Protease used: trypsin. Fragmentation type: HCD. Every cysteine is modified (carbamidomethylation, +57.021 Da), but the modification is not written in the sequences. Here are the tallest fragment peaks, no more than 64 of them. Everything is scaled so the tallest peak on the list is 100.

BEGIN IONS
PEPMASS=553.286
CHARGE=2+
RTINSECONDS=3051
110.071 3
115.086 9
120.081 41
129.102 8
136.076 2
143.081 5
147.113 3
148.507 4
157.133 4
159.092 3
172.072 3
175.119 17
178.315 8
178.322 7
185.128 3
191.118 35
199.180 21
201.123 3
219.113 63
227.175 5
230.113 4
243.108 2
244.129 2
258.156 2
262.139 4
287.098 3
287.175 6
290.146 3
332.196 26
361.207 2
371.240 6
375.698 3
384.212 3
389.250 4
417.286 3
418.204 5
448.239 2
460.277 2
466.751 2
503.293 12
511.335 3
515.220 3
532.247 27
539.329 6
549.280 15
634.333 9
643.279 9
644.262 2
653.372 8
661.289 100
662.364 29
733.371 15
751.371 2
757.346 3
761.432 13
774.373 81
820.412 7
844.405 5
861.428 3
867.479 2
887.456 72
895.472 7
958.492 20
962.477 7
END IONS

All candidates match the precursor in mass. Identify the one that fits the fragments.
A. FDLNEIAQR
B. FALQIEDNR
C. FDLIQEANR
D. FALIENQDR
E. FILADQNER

The answer is D, FALIENQDR. Matched b and y ions: 2 for A, 6 for B, 2 for C, 10 for D and 4 for E.

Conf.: near certain
Annotated peaks: imm F = 120.081; AL-CO internal = 157.133; y1 = 175.119; AL internal = 185.128; a2 = 191.118; LI-CO internal = 199.180; b2 = 219.113; LI internal = 227.175; NQ internal = 243.108; y2 = 290.146; b3 = 332.196; y3 = 418.204; y4-NH3 = 515.220; y4 = 532.247; y5-H2O = 643.279; y5-NH3 = 644.262; y5 = 661.289; y6-NH3 = 757.346; y6 = 774.373; y7 = 887.456; y8 = 958.492